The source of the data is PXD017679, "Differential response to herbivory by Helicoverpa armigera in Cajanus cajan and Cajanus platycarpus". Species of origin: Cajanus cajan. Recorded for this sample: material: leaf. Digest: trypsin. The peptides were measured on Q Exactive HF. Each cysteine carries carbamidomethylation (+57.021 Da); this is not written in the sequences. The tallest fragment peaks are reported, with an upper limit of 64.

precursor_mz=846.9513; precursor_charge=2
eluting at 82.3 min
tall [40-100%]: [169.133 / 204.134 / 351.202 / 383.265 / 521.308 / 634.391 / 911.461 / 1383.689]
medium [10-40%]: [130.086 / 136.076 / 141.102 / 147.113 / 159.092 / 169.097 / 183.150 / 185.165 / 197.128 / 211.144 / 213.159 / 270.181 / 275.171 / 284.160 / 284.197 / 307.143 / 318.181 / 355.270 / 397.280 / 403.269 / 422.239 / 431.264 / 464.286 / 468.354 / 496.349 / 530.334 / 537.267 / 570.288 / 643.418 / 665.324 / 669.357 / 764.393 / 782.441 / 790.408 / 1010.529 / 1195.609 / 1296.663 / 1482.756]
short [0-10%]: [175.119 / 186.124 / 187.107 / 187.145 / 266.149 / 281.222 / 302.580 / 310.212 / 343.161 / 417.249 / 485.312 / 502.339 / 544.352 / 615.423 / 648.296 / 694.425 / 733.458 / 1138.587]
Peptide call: IPVSTGQVFVQDFAGK - secure
PTMs: none | Elemental formula: C78H121N19O23 | Calculated monoisotopic mass: 1691.8883 Da | Intensity explained: 39% | Backbone bonds with an ion: 15 of 15 | Observed mass: 1691.888 Da | Residues the ladder does not order: none
Interpreted peaks:
130.086,y1-NH3
147.113,y1
183.150,a2
186.124,y2-H2O
187.107,y2-NH3
204.134,y2
211.144,b2
266.149,internal PVS-H2O
275.171,y3
284.160,internal PVS
310.212,b3
343.161,internal VQD
422.239,y4
537.267,y5
570.288,internal PVSTGQ
648.296,y6-NH3
665.324,y6
764.393,y7
782.441,b8
790.408,y15^2+
911.461,y8
1010.529,y9
1138.587,y10
1195.609,y11
1296.663,y12
1383.689,y13
1482.756,y14